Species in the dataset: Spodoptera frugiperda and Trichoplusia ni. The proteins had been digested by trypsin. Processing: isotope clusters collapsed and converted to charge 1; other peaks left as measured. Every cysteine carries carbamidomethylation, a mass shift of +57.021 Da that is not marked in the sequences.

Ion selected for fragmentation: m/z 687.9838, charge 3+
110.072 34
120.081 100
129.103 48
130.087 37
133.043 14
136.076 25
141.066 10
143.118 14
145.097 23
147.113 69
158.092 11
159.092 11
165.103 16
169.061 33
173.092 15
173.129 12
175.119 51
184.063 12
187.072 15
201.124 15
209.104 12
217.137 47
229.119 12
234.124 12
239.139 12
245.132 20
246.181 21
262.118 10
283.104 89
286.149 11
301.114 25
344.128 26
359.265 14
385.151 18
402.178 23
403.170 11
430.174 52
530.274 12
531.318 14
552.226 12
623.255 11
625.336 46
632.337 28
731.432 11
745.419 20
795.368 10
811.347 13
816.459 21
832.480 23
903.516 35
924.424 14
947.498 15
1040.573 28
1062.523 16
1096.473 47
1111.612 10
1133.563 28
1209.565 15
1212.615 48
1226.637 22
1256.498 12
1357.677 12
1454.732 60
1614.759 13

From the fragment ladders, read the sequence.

Precursor m/z 687.9838, charge 3+, neutral mass 2060.930 Da.

y ladder, starting at 19.018 for water plus a proton, read from the C-terminus:
y1 147.113: +128.095 = K
y2 246.181: +99.068 = V
y3 359.265: +113.084 = L/I
y5 531.318: +172.053 = possibly D + G
y7 731.432: +200.114 = possibly L/I + S, or T + V
y8 832.480: +101.048 = T
y9 903.516: +71.036 = A
y10 1040.573: +137.057 = H
y11 1111.612: +71.039 = A
y12 1226.637: +115.025 = D
y13 1357.677: +131.040 = M
y14 1454.732: +97.055 = P
y15 1614.759: +160.027 = C(+57.02)
Difference between MH+ and the last y ion: 447.18 = a gap of unknown composition

b ladder, read from the N-terminal end, beginning with a proton (1.007):
b? 187.072: +186.065 = possibly W, or A + D, or E + G
b? 301.114: +114.042 = N

Joining the ladders at b 301.114 and y 1614.759: 147.07 = F

Partial sequence: [gap 186.065]NFCPMDAHAT[gap 200.114][gap 172.053]LVK. L = Leu or Ile.

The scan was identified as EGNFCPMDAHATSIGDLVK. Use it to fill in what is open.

Gap 186.065 -> EG (186.064)
Gap 200.114 -> SI (200.116)
Gap 172.053 -> GD (172.048)
Whole peptide: calculated 2060.930 Da, measured 2060.930.

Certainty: 99%
Fragment ions: 147.113 y1 | 246.181 y2 | 359.265 y3 | 531.318 y5 | 731.432 y7 | 832.480 y8 | 903.516 y9 | 1040.573 y10 | 1111.612 y11 | 1226.637 y12 | 1357.677 y13 | 1454.732 y14 | 1614.759 y15 | 187.072 b2 | 301.114 b3 | 129.103 y1-H2O | 130.087 y1-NH3 | 169.061 b2-H2O | 283.104 b3-H2O | 430.174 b4-H2O | 145.097 AT-CO internal | 173.092 AT internal | 173.129 SI-CO internal | 201.124 SI internal | 209.104 AH internal | 229.119 DL internal | 234.124 NF-CO internal | 262.118 NF internal | 344.128 PMD internal | 552.226 PMDAH internal | 110.072 immonium H | 120.081 immonium F | 133.043 immonium C(cam)